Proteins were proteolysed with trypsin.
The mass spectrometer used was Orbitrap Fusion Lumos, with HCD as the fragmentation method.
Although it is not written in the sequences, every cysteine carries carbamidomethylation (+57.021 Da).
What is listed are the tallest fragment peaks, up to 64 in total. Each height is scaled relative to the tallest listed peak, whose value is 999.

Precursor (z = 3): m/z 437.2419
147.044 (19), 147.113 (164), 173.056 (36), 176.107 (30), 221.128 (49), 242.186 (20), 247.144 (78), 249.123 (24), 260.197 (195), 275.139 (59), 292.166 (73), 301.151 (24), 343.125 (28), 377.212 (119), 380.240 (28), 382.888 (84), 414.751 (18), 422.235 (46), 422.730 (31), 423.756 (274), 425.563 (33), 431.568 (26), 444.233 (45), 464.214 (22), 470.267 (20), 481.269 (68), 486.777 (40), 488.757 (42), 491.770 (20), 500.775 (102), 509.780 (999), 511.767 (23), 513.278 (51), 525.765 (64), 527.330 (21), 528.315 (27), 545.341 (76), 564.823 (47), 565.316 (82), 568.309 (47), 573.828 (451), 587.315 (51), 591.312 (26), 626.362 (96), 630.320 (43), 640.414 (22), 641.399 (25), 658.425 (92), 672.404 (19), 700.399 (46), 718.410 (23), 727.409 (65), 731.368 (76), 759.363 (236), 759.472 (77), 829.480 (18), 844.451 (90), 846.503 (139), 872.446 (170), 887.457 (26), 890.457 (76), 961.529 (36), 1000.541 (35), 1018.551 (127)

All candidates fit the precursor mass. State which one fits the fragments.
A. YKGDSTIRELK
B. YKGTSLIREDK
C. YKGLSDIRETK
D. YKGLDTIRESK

Result: A, YKGDSTIRELK. b and y ions matched to peaks: 16 for A, 7 for B, 7 for C and 7 for D.

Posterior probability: 0.99
Annotation: 147.113 y1, 173.056 internal-GD, 242.186 y2-H2O, 260.197 y2, 275.139 b2-NH3, 292.166 b2, 301.151 internal-KGD, 380.240 y6++, 382.888 y10+++, 414.751 y7-H2O++, 423.756 y7++, 431.568 parent-NH3+++, 464.214 b4, 481.269 y8++, 500.775 y9-H2O++, 509.780 y9++, 525.765 b9++, 527.330 y4-H2O, 528.315 y4-NH3, 545.341 y4, 564.823 y10-H2O++, 565.316 y10-NH3++, 573.828 y10++, 640.414 y5-H2O, 641.399 y5-NH3, 658.425 y5, 759.472 y6, 829.480 y7-NH3, 846.503 y7, 961.529 y8, 1000.541 y9-H2O, 1018.551 y9